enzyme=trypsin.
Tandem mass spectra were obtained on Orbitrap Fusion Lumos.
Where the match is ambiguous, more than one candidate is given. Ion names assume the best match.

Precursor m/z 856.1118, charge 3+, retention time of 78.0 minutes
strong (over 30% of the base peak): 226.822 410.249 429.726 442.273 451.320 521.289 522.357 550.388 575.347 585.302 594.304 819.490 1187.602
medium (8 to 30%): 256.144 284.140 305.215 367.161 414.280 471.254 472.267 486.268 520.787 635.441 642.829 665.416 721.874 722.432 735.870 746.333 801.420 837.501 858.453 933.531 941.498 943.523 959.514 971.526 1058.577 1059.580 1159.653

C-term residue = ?
The residue is lysine (K).

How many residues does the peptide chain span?
It contains 17 residues.

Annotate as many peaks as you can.
256.144	internal PW-CO
284.140	internal PW
305.215	intact tag
410.249	y5++
414.280	a1+
429.726	b5++
442.273	b1+
451.320	y1+
486.268	b6++
550.388	y2+
585.302	b8-H2O++
594.304	b8++
642.829	b9++
665.416	y3+
722.432	y4+
735.870	b10++
801.420	b4+
819.490	y5+
933.531	y6+
971.526	b6+
1187.602	b8+

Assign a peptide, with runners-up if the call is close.
  [TMTpro]-HPFDGITDPWYNPGDVK[TMTpro], 99%
Likely interfering peptide: [TMTpro]-QAAPEGTVVGAQISIDSLAK[TMTpro] (3+, m/z 855.16): y2+ 522.357, b3+ 575.347, y3+ 635.441, y5+ 837.501, b7+ 959.514, b8+ 1058.577